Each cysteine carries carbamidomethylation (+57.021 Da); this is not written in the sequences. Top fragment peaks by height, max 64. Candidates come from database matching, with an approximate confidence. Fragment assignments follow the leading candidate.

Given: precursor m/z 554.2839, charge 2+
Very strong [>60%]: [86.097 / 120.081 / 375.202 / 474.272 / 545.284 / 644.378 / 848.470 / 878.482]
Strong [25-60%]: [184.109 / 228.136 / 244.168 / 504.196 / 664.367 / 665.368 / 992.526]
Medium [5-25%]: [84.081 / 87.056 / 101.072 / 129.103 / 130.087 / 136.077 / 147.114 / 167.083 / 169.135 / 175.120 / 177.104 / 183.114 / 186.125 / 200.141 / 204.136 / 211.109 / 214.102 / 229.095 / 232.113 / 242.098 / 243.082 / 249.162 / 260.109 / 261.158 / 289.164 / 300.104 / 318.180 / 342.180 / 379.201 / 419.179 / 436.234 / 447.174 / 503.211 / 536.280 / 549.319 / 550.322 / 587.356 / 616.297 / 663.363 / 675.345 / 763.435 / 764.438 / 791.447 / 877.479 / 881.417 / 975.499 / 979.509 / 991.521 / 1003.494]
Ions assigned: 147.114 = y1 +K; 204.136 = y2 +G; 261.158 = y3 +G; 318.180 = y4 +G; 375.202 = y5 +G; 474.272 = y6 +V; 587.356 = y7 +I; 644.378 = y8 +G; 791.447 = y9 +F; 848.470 = y10 +G; 979.509 = y11 +M; 260.109 = b2 +QM; 129.103 = y1-H2O; 130.087 = y1-NH3; 186.125 = y2-H2O; 242.098 = b2-H2O; 243.082 = b2-NH3; 300.104 = b3-NH3; 447.174 = b4-NH3; 503.211 = b5-H2O; 504.196 = b5-NH3; 616.297 = b6-H2O; 101.072 = a1; 232.113 = a2; 545.284 = p-H2O²⁺; 229.095 = int GGGG; 84.081 = imm K-NH3; 86.097 = imm L/I; 120.081 = imm F
Matches: {"QMGFGIVGGGGK": "99%"}
Mods: none
Formula: C48H78N14O14S
Bonds covered: 11 of 11
Precursor neutral mass: 1106.553 Da
Peptide ends: one end was not made by the enzyme
Order taken from the database: none

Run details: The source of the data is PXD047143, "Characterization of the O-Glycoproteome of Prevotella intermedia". The sample analysed here came from Prevotella intermedia ATCC 25611 = DSM 20706. Sample conditions: strain: ATCC 25611. For digestion, trypsin was used. Recorded on Orbitrap Fusion Lumos.